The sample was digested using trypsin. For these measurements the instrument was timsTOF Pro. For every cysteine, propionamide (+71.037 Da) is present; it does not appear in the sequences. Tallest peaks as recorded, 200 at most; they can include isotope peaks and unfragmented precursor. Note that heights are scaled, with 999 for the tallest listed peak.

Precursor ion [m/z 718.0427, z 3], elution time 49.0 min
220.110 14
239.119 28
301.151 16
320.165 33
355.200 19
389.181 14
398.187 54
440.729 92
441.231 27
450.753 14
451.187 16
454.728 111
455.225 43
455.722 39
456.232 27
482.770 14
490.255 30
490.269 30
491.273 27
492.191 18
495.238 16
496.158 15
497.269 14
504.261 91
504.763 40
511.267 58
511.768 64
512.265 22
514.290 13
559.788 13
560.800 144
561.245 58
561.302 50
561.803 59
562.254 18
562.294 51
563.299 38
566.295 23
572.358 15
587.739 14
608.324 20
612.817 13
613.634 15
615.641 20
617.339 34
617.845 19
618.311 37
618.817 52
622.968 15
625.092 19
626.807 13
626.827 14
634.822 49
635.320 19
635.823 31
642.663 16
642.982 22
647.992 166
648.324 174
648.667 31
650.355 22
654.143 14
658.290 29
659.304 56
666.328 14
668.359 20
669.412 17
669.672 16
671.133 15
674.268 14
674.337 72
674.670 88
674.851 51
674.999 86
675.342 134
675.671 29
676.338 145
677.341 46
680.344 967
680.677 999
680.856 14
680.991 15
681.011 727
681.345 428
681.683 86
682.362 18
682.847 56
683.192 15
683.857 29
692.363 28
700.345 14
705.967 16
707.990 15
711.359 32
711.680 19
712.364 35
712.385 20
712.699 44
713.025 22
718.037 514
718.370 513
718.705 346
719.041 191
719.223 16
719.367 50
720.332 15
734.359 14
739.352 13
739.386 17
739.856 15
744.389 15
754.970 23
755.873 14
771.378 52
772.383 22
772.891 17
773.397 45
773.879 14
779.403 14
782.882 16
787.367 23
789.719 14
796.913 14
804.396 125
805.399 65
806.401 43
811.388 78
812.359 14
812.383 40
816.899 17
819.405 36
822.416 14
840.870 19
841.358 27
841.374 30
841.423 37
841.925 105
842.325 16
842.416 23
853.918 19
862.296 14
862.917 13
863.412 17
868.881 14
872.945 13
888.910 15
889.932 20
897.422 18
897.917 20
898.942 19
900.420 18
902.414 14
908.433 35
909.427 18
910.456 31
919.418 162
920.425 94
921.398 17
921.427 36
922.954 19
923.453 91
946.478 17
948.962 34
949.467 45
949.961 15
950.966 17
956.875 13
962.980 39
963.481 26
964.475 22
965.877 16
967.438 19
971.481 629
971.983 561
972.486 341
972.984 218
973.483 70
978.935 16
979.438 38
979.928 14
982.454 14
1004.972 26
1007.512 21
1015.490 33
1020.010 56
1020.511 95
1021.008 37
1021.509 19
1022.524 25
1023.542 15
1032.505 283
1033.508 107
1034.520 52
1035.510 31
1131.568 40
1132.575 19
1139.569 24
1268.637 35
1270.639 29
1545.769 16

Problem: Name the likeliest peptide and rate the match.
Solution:
1. IPPYHYIHVLDQNSNVSR	99%

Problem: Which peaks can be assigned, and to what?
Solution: {"301.151": "int SNV", "495.238": "int PPYH", "511.267": "b8²⁺", "511.768": "b8²⁺ isotope", "512.265": "b8²⁺ 2nd isotope", "560.800": "b9²⁺", "561.245": "int PYHY", "561.302": "b9²⁺ isotope", "561.803": "b9²⁺ 2nd isotope", "562.254": "int PYHY isotope", "562.294": "y5", "563.299": "y5 isotope", "566.295": "y10²⁺", "608.324": "b5", "615.641": "y15³⁺", "617.339": "b10²⁺", "617.845": "b10²⁺ isotope", "634.822": "y11²⁺", "635.320": "y11²⁺ isotope", "647.992": "y16³⁺", "648.324": "y16³⁺ isotope", "659.304": "y6-NH3", "674.851": "b11²⁺", "676.338": "y6", "677.341": "y6 isotope", "680.344": "y17³⁺", "680.677": "y17³⁺ isotope", "681.011": "y17³⁺ 2nd isotope", "681.345": "y17³⁺ 3rd isotope", "682.362": "y12-H2O²⁺", "682.847": "y12-NH3²⁺", "712.364": "precursor-NH3³⁺", "712.699": "precursor-NH3³⁺ isotope", "718.037": "precursor³⁺", "718.370": "precursor³⁺ isotope", "718.705": "precursor³⁺ 2nd isotope", "719.041": "precursor³⁺ 3rd isotope", "771.378": "b6", "772.383": "b6 isotope", "787.367": "y7-NH3", "804.396": "y7", "805.399": "y7 isotope", "806.401": "y7 2nd isotope", "811.388": "int PYHYIH", "841.423": "y14²⁺", "919.418": "y8", "920.425": "y8 isotope", "921.427": "y8 2nd isotope", "922.954": "y15²⁺", "962.980": "y16-NH3²⁺", "963.481": "y16-NH3²⁺ isotope", "971.481": "y16²⁺", "971.983": "y16²⁺ isotope", "972.486": "y16²⁺ 2nd isotope", "972.984": "y16²⁺ 3rd isotope", "1015.490": "y9-NH3", "1020.010": "y17²⁺", "1020.511": "y17²⁺ isotope", "1021.008": "y17²⁺ 2nd isotope", "1021.509": "y17²⁺ 3rd isotope", "1032.505": "y9", "1033.508": "y9 isotope", "1034.520": "y9 2nd isotope", "1131.568": "y10", "1132.575": "y10 isotope", "1268.637": "y11"}